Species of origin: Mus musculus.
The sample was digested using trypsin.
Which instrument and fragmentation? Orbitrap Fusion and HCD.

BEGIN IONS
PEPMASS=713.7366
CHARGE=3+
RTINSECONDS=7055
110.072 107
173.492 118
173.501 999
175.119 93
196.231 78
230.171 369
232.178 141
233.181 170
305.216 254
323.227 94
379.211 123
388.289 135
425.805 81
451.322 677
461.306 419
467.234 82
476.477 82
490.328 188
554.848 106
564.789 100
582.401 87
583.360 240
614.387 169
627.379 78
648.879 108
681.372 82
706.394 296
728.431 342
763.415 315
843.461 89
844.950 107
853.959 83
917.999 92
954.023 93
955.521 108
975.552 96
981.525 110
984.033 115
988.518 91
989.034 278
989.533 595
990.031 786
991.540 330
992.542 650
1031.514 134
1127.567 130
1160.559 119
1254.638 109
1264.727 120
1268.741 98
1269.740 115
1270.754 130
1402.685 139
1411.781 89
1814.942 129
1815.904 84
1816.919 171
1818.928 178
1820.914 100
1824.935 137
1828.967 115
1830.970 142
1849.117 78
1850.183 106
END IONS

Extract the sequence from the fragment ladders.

Precursor neutral mass is 2138.188 Da (m/z 713.7366, charge state 3+).

With water plus a proton (19.018) as the starting point, the y ladder from the C-terminus reads:
y1 451.322: +432.304 = K(+304.21)
y2 614.387: +163.065 = Y
y3 728.431: +114.044 = N
y4 843.461: +115.030 = D
y6 1031.514: +188.053 = a gap that fits G + M (order open)
y7 1160.559: +129.045 = E
y9 1402.685: +242.126 = a gap that fits E + L/I (order open)
What remains between the final y ion and the whole peptide (MH+)? 736.51 = K(+304.21) with the terminal +304.21

Putting the steps together: (+304.21)-K(+304.21)[242.126]E[188.053]DNYK(+304.21). This is not a full sequence.

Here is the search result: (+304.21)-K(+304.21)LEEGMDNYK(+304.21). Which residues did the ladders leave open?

242.126: LE, 242.127 by calculation
188.053: GM, 188.062 by calculation
Calculated mass 2138.186 Da; observed 2138.188 Da.

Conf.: 99%
Marked peaks: cleaved tag 305.22 | b_2^2+ 425.81 | y_1 451.32 | b_3^2+ 490.33 | b_4^2+ 554.85 | b_5^2+ 583.36 | y_2 614.39 | b_6^2+ 648.88 | b_7^2+ 706.39 | y_3 728.43 | b_8^2+ 763.42 | y_4 843.46 | b_9^2+ 844.95 | y_6 1031.51 | y_7 1160.56 | y_9 1402.69 | b_7 1411.78